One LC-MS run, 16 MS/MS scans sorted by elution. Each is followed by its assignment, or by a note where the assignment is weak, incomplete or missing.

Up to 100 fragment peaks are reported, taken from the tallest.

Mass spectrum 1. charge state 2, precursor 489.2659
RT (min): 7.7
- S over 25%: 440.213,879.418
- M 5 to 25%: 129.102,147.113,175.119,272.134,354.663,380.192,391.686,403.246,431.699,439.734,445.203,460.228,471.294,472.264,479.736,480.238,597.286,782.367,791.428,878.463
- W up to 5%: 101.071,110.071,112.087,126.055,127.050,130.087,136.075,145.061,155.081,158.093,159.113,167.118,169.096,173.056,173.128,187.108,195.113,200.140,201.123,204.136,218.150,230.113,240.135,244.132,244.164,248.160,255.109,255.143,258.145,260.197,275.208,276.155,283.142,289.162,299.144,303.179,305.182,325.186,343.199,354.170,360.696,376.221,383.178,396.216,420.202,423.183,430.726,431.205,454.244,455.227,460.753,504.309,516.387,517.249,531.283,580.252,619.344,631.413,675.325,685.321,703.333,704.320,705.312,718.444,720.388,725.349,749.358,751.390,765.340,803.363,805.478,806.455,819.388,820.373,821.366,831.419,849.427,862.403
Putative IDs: {"VSATDKATGK": "fairly confident, 90%"}
Peak labels:
147.113	y1
204.136	y2
305.182	y3
376.221	y4
504.309	y5
619.344	y6
720.388	y7
360.696	y7++
791.428	y8
396.216	y8++
878.463	y9
439.734	y9++
187.108	b2
258.145	b3
831.419	b9
129.102	y1-H2O
130.087	y1-NH3
430.726	y9-H2O++
169.096	b2-H2O
240.135	b3-H2O
159.113	a2

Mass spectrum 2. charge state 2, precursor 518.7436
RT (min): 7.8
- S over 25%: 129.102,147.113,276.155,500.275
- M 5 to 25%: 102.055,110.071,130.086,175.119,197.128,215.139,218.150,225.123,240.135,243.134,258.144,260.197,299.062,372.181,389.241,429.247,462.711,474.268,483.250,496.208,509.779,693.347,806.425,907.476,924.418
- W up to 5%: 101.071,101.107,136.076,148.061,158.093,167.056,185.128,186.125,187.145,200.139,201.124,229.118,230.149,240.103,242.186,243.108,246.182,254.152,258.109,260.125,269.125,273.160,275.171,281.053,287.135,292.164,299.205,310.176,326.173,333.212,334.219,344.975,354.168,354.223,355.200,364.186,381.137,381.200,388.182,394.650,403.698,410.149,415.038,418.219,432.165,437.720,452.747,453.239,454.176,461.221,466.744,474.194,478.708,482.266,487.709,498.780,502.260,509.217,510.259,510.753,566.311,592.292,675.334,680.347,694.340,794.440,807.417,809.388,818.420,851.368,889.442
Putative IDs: {"GKSDDEVMR": "leaning, 70%"}
Peak labels:
175.119	y1
851.368	y7
186.125	b2
273.160	b3
388.182	b4
158.093	y1-NH3
243.108	b5-H2O++
101.107	immonium K
102.055	immonium E

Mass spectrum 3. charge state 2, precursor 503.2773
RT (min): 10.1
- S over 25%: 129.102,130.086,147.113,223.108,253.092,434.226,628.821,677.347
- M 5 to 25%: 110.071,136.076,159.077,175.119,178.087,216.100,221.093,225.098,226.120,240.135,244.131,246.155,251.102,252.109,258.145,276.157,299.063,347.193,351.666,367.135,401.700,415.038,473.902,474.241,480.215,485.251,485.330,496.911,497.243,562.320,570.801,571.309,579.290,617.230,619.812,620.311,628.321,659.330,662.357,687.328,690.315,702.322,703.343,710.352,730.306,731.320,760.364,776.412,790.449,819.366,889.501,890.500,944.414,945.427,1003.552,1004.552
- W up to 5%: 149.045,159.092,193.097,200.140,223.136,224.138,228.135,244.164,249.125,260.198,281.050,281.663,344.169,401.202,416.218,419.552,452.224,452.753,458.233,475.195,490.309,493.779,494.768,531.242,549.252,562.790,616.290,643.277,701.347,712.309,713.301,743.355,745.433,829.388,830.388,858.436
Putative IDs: {"TNKGDMLVK": "fairly confident, 90%"}
Peak labels:
147.113	y1
490.309	y4
662.357	y6
790.449	y7
452.753	y8++
216.100	b2
760.364	b7
129.102	y1-H2O
130.086	y1-NH3
494.768	parent-NH3++
Probably mixed in: SYDHNLVDKSAEK (3+), giving b2 251.102, y2 276.157, y3 347.193, y4 434.226, y5 562.320, b5 617.230, y6 677.347, b7 829.388, y8 889.501, b8 944.414, y9 1003.552

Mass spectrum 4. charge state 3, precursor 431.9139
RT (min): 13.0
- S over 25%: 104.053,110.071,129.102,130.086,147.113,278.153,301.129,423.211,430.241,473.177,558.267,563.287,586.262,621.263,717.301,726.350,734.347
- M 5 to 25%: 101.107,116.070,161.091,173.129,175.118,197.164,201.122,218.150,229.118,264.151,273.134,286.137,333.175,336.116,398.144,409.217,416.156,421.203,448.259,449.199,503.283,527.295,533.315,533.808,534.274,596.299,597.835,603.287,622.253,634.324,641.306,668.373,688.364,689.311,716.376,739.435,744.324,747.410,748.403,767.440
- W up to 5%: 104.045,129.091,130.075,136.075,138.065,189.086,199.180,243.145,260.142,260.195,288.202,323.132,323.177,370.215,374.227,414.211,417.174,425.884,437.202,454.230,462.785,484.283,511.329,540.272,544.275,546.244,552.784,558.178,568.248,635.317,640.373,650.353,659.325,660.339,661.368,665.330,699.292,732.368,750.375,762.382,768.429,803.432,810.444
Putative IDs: {"VEVRPSVPPSAR": "fairly confident, 90%"}
Peak labels:
175.118	y1
430.241	y4
527.295	y5
264.151	y5++
810.444	y8
533.315	y10++
597.835	y11++
229.118	b2
484.283	b4
668.373	b6
767.440	b7
201.122	a2
Probably mixed in: HYDGLMK (2+), giving y1 147.113, y2 278.153, b2 301.129, b3 416.156, y4 448.259, b4 473.177, y5 563.287, b5 586.262, b6 717.301, y6 726.350

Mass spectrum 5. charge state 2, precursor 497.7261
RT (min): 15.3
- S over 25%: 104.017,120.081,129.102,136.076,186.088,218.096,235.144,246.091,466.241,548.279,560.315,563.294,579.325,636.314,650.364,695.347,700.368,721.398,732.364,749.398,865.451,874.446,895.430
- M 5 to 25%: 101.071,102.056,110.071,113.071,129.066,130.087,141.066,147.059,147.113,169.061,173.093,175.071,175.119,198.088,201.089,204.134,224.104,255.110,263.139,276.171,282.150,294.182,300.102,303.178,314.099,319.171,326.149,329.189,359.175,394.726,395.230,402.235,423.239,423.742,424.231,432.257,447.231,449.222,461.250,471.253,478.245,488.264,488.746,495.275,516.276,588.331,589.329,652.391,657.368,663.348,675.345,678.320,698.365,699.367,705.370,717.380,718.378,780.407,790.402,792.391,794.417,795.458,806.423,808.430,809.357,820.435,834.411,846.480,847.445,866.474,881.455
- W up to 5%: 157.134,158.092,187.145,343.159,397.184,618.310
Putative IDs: {"DSEFNPTGK": "fairly confident, 90%"}
Peak labels:
147.113	y1
204.134	y2
402.235	y4
516.276	y5
663.348	y6
792.391	y7
129.102	y1-H2O
130.087	y1-NH3
314.099	b3-H2O
175.071	a2
102.056	immonium E
120.081	immonium F
Probably mixed in: GAGSAALYGAR (2+), giving b2 129.066, y1 175.119, b3 186.088, y3 303.178, y4 466.241, y5 579.325, y6 650.364, y7 721.398, y8 808.430, y9 865.451

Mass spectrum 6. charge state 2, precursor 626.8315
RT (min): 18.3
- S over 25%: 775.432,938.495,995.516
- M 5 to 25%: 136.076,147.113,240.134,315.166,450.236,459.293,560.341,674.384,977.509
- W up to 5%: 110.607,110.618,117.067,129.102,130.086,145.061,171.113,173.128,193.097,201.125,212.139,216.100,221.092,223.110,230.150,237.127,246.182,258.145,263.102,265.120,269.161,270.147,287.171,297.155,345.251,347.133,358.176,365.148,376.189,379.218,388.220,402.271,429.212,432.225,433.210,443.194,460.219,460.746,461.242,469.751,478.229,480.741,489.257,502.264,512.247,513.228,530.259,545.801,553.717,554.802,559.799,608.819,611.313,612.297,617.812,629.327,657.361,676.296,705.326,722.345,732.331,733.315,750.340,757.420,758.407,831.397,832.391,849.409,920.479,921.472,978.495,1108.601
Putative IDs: {"GSIGYTNTGGVVK": "confident, 99%"}
Peak labels:
147.113	y1
246.182	y2
345.251	y3
402.271	y4
459.293	y5
560.341	y6
674.384	y7
775.432	y8
388.220	y8++
938.495	y9
469.751	y9++
995.516	y10
1108.601	y11
554.802	y11++
145.061	b2
258.145	b3
315.166	b4
478.229	b5
129.102	y1-H2O
130.086	y1-NH3
657.361	y7-NH3
757.420	y8-H2O
758.407	y8-NH3
379.218	y8-H2O++
920.479	y9-H2O
921.472	y9-NH3
460.746	y9-H2O++
461.242	y9-NH3++
977.509	y10-H2O
978.495	y10-NH3
489.257	y10-H2O++
545.801	y11-H2O++
240.134	b3-H2O
297.155	b4-H2O
460.219	b5-H2O
676.296	b7-NH3
117.067	a2
230.150	a3
287.171	a4
450.236	a5
171.113	int. IG
173.128	int. SI-CO
193.097	int. GY-CO
201.125	int. SI
216.100	int. TN
221.092	int. GY
265.120	int. YT
136.076	immonium Y

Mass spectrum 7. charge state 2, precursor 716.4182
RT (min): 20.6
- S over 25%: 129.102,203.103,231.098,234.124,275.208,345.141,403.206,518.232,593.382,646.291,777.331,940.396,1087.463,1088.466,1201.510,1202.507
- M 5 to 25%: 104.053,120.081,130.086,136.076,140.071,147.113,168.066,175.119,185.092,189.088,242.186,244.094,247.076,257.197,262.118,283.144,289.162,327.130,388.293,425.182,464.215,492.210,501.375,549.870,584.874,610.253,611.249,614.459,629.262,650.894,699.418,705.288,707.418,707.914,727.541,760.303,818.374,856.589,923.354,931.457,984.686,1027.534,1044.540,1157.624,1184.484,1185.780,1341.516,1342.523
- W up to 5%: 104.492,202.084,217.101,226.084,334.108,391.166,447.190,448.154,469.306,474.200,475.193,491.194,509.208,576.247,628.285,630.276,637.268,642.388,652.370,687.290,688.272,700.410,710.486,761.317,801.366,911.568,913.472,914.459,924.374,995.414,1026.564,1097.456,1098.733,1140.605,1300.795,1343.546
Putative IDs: {"MDSNKEILLLKK": "confident, 99%"}
Peak labels:
147.113	y1
275.208	y2
388.293	y3
501.375	y4
614.459	y5
727.541	y6
856.589	y7
984.686	y8
1098.733	y9
549.870	y9++
593.382	y10++
1300.795	y11
650.894	y11++
247.076	b2
334.108	b3
448.154	b4
576.247	b5
705.288	b6
818.374	b7
931.457	b8
1044.540	b9
1157.624	b10
129.102	y1-H2O
130.086	y1-NH3
257.197	y2-H2O
584.874	y10-NH3++
642.388	y11-NH3++
688.272	b6-NH3
1140.605	b10-NH3
707.418	parent-H2O++
707.914	parent-NH3++
469.306	int. EILL
104.053	immonium M
Probably mixed in: TENFYMQDNNR (2+), giving y1 175.119, b2 231.098, y2 289.162, b3 345.141, y3 403.206, b4 492.210, y4 518.232, y5 646.291, y6 777.331, y7 940.396, y8 1087.463, y9 1201.510

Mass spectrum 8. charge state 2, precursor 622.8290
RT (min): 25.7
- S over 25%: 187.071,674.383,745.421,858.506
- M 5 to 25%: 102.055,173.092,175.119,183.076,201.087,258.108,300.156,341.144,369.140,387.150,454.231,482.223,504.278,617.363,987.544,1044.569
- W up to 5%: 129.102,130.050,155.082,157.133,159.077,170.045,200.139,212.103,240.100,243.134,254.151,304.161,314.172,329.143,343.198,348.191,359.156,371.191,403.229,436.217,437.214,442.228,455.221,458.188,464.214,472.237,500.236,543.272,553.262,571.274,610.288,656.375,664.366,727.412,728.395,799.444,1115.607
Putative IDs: {"EAGEIAGLTVER": "confident, 99%"}
Peak labels:
175.119	y1
304.161	y2
403.229	y3
504.278	y4
617.363	y5
674.383	y6
745.421	y7
858.506	y8
987.544	y9
1044.569	y10
1115.607	y11
201.087	b2
258.108	b3
387.150	b4
500.236	b5
571.274	b6
656.375	y6-H2O
727.412	y7-H2O
728.395	y7-NH3
183.076	b2-H2O
240.100	b3-H2O
369.140	b4-H2O
482.223	b5-H2O
553.262	b6-H2O
610.288	b7-H2O
102.055	a1
173.092	a2
359.156	a4
472.237	a5
159.077	int. GE-CO
187.071	int. GE
243.134	int. EI
300.156	int. GEI
314.172	int. EIA
343.198	int. AGLT
371.191	int. AGEI

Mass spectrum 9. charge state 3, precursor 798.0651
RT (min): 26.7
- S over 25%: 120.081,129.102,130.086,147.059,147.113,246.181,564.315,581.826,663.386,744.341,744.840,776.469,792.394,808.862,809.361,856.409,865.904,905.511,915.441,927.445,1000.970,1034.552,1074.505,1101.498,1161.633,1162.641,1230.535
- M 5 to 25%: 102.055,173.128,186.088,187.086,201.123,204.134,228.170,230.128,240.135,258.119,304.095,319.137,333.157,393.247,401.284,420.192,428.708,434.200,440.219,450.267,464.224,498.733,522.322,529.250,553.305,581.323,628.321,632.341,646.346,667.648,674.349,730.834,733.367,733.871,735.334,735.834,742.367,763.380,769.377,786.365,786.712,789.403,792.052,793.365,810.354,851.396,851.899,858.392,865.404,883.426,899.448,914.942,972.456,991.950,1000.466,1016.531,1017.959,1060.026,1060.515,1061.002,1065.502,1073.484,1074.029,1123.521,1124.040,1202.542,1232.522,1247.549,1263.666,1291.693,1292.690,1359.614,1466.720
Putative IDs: {"AWDRVNNAC[+71.0371]EKEEIVNGFVK": "fairly confident, 90%"}
Peak labels:
147.113	y1
246.181	y2
393.247	y3
450.267	y4
564.315	y5
663.386	y6
776.469	y7
905.511	y8
1034.552	y9
1162.641	y10
581.826	y10++
1291.693	y11
646.346	y11++
733.367	y12++
258.119	b2
529.250	b4
628.321	b5
742.367	b6
856.409	b7
428.708	b7++
927.445	b8
464.224	b8++
1101.498	b9
1230.535	b10
744.341	b12++
808.862	b13++
865.404	b14++
914.942	b15++
1000.466	b17++
1123.521	b19++
129.102	y1-H2O
130.086	y1-NH3
228.170	y2-H2O
1016.531	y9-H2O
420.192	b7-NH3++
735.334	b12-H2O++
735.834	b12-NH3++
991.950	b17-NH3++
1065.502	b18-NH3++
230.128	a2
899.448	a8
1202.542	a10
792.052	parent-H2O+++
792.394	parent-NH3+++
186.088	int. NA
304.095	int. C[+71.0371]E
102.055	immonium E
120.081	immonium F
733.871	y12++ iso1
744.840	b12++ iso1
809.361	b13++ iso1
915.441	b15++ iso1
1000.970	b17++ iso1
1292.690	y11 iso1

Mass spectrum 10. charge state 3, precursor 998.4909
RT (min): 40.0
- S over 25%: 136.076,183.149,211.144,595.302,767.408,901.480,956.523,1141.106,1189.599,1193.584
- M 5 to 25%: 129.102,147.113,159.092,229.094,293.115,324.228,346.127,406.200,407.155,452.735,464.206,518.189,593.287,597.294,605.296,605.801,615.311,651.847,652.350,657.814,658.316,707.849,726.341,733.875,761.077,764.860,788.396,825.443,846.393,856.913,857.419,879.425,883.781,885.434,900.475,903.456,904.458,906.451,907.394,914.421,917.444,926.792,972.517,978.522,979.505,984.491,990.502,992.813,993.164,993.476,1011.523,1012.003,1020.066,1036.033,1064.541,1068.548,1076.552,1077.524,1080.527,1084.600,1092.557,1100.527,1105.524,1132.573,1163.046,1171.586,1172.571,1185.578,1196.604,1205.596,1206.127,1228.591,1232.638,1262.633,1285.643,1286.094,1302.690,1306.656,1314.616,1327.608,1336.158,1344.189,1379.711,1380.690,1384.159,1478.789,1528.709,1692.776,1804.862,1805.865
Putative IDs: {"TDEIRPIWC[+71.0371]EVDYLPSTHGSSIFTR": "fairly confident, 90%"}
Peak labels:
767.408	y7
904.458	y8
452.735	y8++
1092.557	y10
1189.599	y11
595.302	y11++
1302.690	y12
651.847	y12++
346.127	b3
615.311	b5
825.443	b7
1011.523	b8
1185.578	b9
593.287	b9++
1314.616	b10
657.814	b10++
1528.709	b12
764.860	b12++
846.393	b13++
1804.862	b14
1171.586	y11-H2O
1172.571	y11-NH3
1285.643	y12-NH3
1380.690	y23-NH3++
597.294	b5-H2O
1105.524	b18-NH3++
992.813	parent-NH3+++
183.149	int. PI-CO
211.144	int. PI
518.189	int. C[+71.0371]EVD
136.076	immonium Y
159.092	immonium W
652.350	y12++ iso1
658.316	b10++ iso1
1805.865	b14 iso1
Probably mixed in: YGDKPNIIYEIYNEPLDGVSWNNTLKPYHEAVIK (4+), giving y1 147.113, b7 788.396, b8 901.480, y8 956.523, b9 1064.541, b10 1193.584

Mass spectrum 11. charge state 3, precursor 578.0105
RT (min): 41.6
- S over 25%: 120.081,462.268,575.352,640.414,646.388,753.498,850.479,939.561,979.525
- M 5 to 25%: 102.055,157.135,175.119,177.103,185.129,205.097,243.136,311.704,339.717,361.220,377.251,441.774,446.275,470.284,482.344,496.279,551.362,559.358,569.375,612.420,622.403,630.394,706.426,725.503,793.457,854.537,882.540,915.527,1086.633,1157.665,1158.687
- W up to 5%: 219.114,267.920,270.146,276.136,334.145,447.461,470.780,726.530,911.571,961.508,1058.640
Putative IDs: {"RVLLSALEGFAITSVR": "confident, 99%"}
Peak labels:
175.119	y1
361.220	y3
462.268	y4
575.352	y5
646.388	y6
793.457	y7
850.479	y8
979.525	y9
482.344	b4
569.375	b5
640.414	b6
753.498	b7
377.251	b7++
882.540	b8
441.774	b8++
939.561	b9
470.284	b9++
1086.633	b10
1157.665	b11
961.508	y9-H2O
120.081	b2-NH3++
551.362	b5-H2O
622.403	b6-H2O
311.704	b6-H2O++
612.420	a6
725.503	a7
911.571	a9
1058.640	a10
157.135	int. AL-CO
177.103	int. GF-CO
185.129	int. AL
205.097	int. GF
219.114	int. FA
243.136	int. LE
276.136	int. GFA
102.055	immonium E
Probably mixed in: HKLLDVIGDLALTGIR (3+), giving y4 446.275, y5 559.358, y6 630.394, b6 706.426, y9 915.527

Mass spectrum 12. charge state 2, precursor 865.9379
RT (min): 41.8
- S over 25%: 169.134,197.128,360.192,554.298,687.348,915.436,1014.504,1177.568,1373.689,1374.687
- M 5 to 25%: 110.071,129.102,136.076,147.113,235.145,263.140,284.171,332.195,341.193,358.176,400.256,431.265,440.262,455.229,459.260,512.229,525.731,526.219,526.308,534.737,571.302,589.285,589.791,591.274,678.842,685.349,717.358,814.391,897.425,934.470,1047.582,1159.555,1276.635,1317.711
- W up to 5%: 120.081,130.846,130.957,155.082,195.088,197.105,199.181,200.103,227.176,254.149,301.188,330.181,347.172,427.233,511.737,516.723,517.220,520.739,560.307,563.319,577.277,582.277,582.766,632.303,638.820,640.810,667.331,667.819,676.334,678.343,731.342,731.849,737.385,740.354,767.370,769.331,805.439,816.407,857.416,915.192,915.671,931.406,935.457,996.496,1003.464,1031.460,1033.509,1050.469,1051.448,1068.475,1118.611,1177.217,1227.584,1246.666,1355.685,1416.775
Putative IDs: {"[-17.0265]-QFVPVYVTENMVGHK": "confident, 99%"}
Peak labels:
147.113	y1
284.171	y2
341.193	y3
440.262	y4
571.302	y5
685.349	y6
814.391	y7
915.436	y8
1014.504	y9
1177.568	y10
589.285	y10++
1276.635	y11
638.820	y11++
1373.689	y12
687.348	y12++
358.176	b3
455.229	b4
554.298	b5
717.358	b6
129.102	y1-H2O
897.425	y8-H2O
996.496	y9-H2O
1159.555	y10-H2O
1355.685	y12-H2O
678.343	y12-H2O++
330.181	a3
427.233	a4
857.416	parent-NH3++
169.134	int. VP-CO
195.088	int. GH
197.128	int. VP
235.145	int. VY-CO
263.140	int. VY
360.192	int. PVY
459.260	int. VPVY
560.307	int. PVYVT
110.071	immonium H
120.081	immonium F
136.076	immonium Y
589.791	y10++ iso1
678.842	y12-H2O++ iso1
1374.687	y12 iso1
Probably mixed in: QAFWHSSSHIVAQAIEELYPGVK (3+), giving b2 200.103, b3 347.172, y4 400.256, y5 563.319, b8 931.406, y10 1118.611, y11 1246.666, y12 1317.711, y13 1416.775

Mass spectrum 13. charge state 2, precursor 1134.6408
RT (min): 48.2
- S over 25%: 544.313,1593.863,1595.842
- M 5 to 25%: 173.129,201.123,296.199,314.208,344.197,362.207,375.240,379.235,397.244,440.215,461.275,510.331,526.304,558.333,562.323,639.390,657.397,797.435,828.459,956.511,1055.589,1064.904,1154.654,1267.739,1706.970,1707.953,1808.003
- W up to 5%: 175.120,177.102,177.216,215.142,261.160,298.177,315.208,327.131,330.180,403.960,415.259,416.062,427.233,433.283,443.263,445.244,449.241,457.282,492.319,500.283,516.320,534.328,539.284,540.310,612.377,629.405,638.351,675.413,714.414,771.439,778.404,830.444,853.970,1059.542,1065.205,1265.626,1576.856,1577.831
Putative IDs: {"TVLFTIPNDLVVQGGPLESIR": "confident, 99%"}
Peak labels:
175.120	y1
375.240	y3
714.414	y6
771.439	y7
828.459	y8
956.511	y9
1055.589	y10
1154.654	y11
1267.739	y12
1593.863	y15
797.435	y15++
1706.970	y16
853.970	y16++
1808.003	y17
201.123	b2
314.208	b3
461.275	b4
562.323	b5
675.413	b6
1576.856	y15-NH3
296.199	b3-H2O
443.263	b4-H2O
544.313	b5-H2O
657.397	b6-H2O
173.129	a2
433.283	a4
534.328	a5
215.142	int. TI
261.160	int. LF
327.131	int. PND
344.197	int. LFT-H2O
362.207	int. LFT
440.215	int. IPND
539.284	int. PNDLV
638.351	int. PNDLVV

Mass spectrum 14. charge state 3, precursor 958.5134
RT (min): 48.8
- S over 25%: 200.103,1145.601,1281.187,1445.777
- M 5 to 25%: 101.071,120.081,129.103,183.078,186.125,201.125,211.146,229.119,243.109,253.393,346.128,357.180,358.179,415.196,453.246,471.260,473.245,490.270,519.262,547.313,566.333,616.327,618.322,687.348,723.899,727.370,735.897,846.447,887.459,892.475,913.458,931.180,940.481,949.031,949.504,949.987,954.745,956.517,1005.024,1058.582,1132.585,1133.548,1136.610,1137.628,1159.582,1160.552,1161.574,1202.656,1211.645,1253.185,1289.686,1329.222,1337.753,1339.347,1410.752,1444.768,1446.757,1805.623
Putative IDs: {"AQLGTIPLFDKTLEDVKQDVDAEISK": "fairly confident, 90%"}
Peak labels:
547.313	y5
1132.585	y10
616.327	y11++
1145.601	y20++
1281.187	y23++
200.103	b2
471.260	b5
129.103	y1-H2O
1136.610	y20-H2O++
1329.222	y24-NH3++
183.078	b2-NH3
453.246	b5-H2O
566.333	b6-H2O
473.245	int. PLFD
101.071	immonium Q
120.081	immonium F

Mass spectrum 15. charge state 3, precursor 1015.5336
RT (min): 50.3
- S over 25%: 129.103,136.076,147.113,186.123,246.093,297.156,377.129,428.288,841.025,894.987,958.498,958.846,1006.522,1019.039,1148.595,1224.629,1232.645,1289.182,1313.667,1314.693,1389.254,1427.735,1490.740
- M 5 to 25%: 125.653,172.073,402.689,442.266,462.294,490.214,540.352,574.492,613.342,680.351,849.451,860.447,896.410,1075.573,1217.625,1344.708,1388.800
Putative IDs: {"GNPAQIGEQIGVYLKDNVAEVENFNVVK": "fairly confident, 90%"}
Peak labels:
147.113	y1
849.451	y7
1148.595	y10
1019.039	y18++
1075.573	y19++
1232.645	y22++
1289.182	y23++
172.073	b2
129.103	y1-H2O
442.266	y4-NH3
1344.708	y24-NH3++
297.156	int. PAQ
136.076	immonium Y

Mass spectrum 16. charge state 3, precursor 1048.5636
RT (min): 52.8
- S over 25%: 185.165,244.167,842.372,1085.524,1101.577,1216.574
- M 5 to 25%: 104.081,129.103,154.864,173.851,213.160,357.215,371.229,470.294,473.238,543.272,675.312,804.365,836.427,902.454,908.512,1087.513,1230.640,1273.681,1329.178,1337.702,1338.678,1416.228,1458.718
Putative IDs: {"VLTGVQSTGVPHLGNILGAIMPAIEMANDPK": "fairly confident, 90%"}
Peak labels:
244.167	y2
473.238	y4
675.312	y6
804.365	y7
1085.524	y10
543.272	y10++
1216.574	y11
1101.577	y21++
1273.681	y25++
1337.702	y26++
213.160	b2
371.229	b4
470.294	b5
129.103	y1-H2O
1329.178	y26-NH3++
185.165	a2

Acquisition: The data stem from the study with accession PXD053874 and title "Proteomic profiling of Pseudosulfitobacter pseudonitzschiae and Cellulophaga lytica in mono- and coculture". The study covers Cellulophaga lytica and Pseudosulfitobacter pseudonitzschiae. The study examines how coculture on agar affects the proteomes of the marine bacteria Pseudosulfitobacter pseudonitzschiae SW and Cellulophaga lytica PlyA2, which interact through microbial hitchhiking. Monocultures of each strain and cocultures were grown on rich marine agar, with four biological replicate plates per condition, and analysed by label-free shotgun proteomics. Experimental condition: material: cells from agar colonies; medium: RMAR agar (1.2% agar). Proteolysis was carried out with trypsin. Acquisition details: instrument Orbitrap Exploris 480, fragmentation HCD.